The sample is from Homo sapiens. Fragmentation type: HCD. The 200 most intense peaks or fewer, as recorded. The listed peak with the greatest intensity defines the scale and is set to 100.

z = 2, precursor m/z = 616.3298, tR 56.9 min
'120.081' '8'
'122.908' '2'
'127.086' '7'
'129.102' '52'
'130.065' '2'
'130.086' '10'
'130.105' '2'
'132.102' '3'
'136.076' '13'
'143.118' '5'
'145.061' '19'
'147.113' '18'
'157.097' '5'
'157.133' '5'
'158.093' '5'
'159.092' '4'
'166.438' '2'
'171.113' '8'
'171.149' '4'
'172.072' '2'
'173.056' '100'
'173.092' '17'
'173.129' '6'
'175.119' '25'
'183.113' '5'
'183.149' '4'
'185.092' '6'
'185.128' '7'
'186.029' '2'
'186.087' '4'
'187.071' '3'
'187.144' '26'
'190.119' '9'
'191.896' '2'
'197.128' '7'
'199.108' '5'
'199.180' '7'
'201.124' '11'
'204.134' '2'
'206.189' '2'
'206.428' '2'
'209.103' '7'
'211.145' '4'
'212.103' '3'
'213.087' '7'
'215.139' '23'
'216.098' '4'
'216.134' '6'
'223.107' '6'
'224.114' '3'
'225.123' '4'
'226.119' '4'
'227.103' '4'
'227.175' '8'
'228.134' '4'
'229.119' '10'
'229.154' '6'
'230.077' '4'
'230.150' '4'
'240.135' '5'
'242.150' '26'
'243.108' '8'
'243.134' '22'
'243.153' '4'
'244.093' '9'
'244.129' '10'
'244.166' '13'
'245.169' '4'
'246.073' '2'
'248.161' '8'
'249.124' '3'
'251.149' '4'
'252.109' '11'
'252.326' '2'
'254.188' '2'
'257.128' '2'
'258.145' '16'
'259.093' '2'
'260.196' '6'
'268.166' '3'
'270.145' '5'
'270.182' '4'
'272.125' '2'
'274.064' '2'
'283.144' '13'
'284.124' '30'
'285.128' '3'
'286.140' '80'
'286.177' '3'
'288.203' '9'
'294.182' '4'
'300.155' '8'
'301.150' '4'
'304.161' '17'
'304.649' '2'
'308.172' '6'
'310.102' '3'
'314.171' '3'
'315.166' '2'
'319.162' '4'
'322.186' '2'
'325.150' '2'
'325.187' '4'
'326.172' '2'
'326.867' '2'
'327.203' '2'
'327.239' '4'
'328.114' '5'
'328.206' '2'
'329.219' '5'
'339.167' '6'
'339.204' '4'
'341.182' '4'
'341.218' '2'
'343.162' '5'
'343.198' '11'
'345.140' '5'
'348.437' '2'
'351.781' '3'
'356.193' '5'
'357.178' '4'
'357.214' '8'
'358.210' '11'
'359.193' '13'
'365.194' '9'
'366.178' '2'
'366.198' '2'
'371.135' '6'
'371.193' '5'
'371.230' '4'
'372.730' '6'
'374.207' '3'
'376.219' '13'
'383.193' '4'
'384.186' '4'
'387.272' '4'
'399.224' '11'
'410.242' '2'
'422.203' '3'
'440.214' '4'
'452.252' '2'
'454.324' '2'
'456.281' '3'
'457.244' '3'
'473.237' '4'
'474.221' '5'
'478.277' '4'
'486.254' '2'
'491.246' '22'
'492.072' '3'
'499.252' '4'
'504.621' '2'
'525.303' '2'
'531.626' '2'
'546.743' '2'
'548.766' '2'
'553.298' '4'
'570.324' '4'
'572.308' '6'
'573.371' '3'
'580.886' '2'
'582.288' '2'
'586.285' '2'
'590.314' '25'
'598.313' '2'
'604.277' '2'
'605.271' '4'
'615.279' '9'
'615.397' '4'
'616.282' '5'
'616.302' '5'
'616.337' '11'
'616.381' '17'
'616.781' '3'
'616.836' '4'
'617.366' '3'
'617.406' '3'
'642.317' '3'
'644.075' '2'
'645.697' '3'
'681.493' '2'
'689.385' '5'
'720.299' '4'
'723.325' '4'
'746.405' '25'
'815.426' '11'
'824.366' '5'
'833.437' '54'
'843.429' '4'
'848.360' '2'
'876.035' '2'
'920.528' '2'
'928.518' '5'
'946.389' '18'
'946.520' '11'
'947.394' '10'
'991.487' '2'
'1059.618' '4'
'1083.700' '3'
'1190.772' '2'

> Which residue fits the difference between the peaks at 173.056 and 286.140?
Difference 113.084, in line with leucine or isoleucine (L/I) (residue mass 113.084).

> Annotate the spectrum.
147.113 -> y1 +K, 248.161 -> y2 +T, 376.219 -> y3 +Q, 491.246 -> y4 +D, 590.314 -> y5 +V, 689.385 -> y6 +V, 746.405 -> y7 +G, 833.437 -> y8 +S, 946.520 -> y9 +L, 173.056 -> b1 +[Carbamyl]-E, 286.140 -> b2 +L, 399.224 -> b3 +L, 486.254 -> b4 +S, 129.102 -> y1-H2O, 130.086 -> y1-NH3, 230.150 -> y2-H2O, 358.210 -> y3-H2O, 359.193 -> y3-NH3, 473.237 -> y4-H2O, 474.221 -> y4-NH3, 572.308 -> y5-H2O, 365.194 -> y7-NH3^2, 815.426 -> y8-H2O, 928.518 -> y9-H2O, 145.061 -> a1, 258.145 -> a2, 371.230 -> a3, 157.097 -> int GV, 173.129 -> int LS-CO, 183.113 -> int LS-H2O, 199.180 -> int LL-CO, 201.124 -> int LS, 216.098 -> int DQ-CO, 226.119 -> int SGV-H2O, 227.175 -> int LL, 244.093 -> int DQ, 244.129 -> int SGV, 314.171 -> int VVD, 343.162 -> int VDQ, 343.198 -> int SGVV, 345.140 -> int DQT, 357.214 -> int LSGV, 371.193 -> int GVVD, 130.105 -> y1-H2O isotope

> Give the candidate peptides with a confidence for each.
[Carbamyl]-ELLSGVVDQTK - high, 99%